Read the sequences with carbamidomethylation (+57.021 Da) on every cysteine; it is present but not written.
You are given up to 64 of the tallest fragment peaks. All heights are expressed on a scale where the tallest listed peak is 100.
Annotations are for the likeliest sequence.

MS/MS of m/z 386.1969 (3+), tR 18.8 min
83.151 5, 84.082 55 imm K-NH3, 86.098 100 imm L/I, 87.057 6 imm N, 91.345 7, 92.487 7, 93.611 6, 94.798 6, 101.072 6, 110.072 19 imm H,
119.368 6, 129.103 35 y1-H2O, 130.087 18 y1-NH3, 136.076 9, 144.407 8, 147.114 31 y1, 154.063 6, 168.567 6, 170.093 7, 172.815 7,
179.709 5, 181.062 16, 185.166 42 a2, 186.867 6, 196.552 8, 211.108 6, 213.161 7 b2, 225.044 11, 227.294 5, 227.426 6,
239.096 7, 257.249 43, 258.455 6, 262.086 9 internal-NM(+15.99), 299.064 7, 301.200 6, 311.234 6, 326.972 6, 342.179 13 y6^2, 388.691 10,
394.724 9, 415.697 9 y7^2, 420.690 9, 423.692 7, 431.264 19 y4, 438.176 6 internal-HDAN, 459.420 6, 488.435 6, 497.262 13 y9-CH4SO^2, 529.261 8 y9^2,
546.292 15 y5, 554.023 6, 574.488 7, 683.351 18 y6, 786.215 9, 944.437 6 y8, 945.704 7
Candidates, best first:
1) VINM(+15.99)HDANVK, 0.99
Modifications: oxidation on M4
Mass error: -1.5 ppm
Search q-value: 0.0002
Observed mass: 1155.569 Da

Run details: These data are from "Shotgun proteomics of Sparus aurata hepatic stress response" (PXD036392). Taxonomy: Sparus aurata. Recorded for this sample: material: liver; trial: hypoxia; time: 48 h. Protein cleavage by trypsin. Recorded on Q Exactive.